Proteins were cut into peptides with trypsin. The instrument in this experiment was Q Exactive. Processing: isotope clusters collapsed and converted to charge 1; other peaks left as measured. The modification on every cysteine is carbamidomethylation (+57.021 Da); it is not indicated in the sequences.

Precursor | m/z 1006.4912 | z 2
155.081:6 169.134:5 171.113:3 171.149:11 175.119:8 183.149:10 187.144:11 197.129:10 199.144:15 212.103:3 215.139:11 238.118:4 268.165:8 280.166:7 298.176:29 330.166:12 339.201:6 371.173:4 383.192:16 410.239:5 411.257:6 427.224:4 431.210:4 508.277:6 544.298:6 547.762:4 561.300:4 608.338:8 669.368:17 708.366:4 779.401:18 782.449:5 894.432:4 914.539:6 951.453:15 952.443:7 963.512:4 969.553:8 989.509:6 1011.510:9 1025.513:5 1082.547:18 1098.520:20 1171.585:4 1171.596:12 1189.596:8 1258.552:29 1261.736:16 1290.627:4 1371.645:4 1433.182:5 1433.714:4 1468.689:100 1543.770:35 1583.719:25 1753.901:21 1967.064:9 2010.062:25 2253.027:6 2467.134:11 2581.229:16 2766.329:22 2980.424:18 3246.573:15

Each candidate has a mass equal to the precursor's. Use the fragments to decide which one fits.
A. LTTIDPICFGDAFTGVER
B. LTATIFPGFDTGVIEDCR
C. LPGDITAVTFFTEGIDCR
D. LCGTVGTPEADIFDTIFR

Choose A, LTTIDPICFGDAFTGVER. b and y ions with a match: 13 for A, 2 for B, 3 for C and 1 for D.

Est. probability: 99%
What each peak is:
* 1468.689 = y13
* 1258.552 = y11
* 298.176 = b3-H2O
* 1583.719 = y14
* 1098.520 = y10
* 779.401 = y7
* 951.453 = y9
* 330.166 = internal TID
* 187.144 = a2
* 215.139 = b2
* 197.129 = b2-H2O
* 175.119 = y1
* 411.257 = b4-H2O
* 544.298 = b5
* 708.366 = y6
* 431.210 = internal TTID
* 894.432 = y8
* 371.173 = internal PIC
* 1371.645 = y12
* 561.300 = y5